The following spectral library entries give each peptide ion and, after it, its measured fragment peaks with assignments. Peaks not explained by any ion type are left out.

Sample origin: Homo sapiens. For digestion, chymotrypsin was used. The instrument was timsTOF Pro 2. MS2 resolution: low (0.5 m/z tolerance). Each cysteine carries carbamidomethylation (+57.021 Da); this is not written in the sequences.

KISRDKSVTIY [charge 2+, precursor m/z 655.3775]
BEGIN PEAKS
396.24 (38) "y(3)"
485.32 (34) "b(4)"
508.32 (299) "b(9) 2+"
564.86 (999) "b(10) 2+"
600.37 (89) "b(5)"
646.39 (173) "prec-H2O 2+"
711.43 (29) "b(6)-NH3"
728.45 (37) "b(6)"
798.47 (34) "b(7)-NH3"
815.48 (37) "b(7)"
886.55 (102) "a(8)"
914.54 (168) "b(8)"
915.54 (78) "b(8) 13C"
997.57 (32) "b(9)-H2O"
END PEAKS
Confidence: 0.99

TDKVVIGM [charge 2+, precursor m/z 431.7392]
BEGIN PEAKS
207.11 (102) "y(2)"
217.12 (63) "b(2)"
327.20 (98) "b(3)-H2O"
345.21 (260) "b(3)"
426.26 (403) "b(4)-H2O"
444.27 (937) "b(4)"
515.34 (228) "a(5)"
525.33 (206) "b(5)-H2O"
543.34 (999) "b(5)"
544.34 (373) "b(5) 13C"
628.42 (133) "a(6) or y(6)-H2O"
638.40 (127) "b(6)-H2O"
646.41 (280) "y(6)"
656.42 (410) "b(6)"
657.42 (78) "b(6) 13C"
713.43 (149) "b(7)"
761.43 (105) "y(7)"
762.44 (60) "y(7) 13C"
END PEAKS
Confidence: 0.99

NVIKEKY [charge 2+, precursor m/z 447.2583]
BEGIN PEAKS
214.15 (25) "b(2)"
310.21 (189) "y(2) or b(3)-NH3"
327.23 (40) "b(3)"
421.25 (132) "y(3)-H2O"
439.24 (218) "y(3)"
549.32 (60) "y(4)-H2O"
550.32 (62) "y(4)-NH3"
567.34 (565) "y(4)"
568.34 (229) "y(4) 13C"
584.36 (73) "b(5)"
662.40 (74) "y(5)-H2O"
680.41 (999) "y(5)"
681.42 (477) "y(5) 13C"
712.44 (45) "b(6)"
779.48 (109) "y(6)"
780.48 (43) "y(6) 13C"
END PEAKS
Confidence: 0.99

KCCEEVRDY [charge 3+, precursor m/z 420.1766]
BEGIN PEAKS
289.16 (132) "b(2)"
405.61 (127) "y(6) 2+"
449.19 (221) "b(3)"
453.24 (470) "y(3)"
485.75 (88) "y(7) 2+"
539.27 (232) "b(8) 2+"
552.30 (999) "y(4)"
553.30 (261) "y(4) 13C"
578.23 (390) "b(4)"
579.23 (126) "b(4) 13C"
681.34 (230) "y(5)"
682.34 (129) "y(5) 13C"
707.25 (104) "b(5)"
END PEAKS
Confidence: 0.99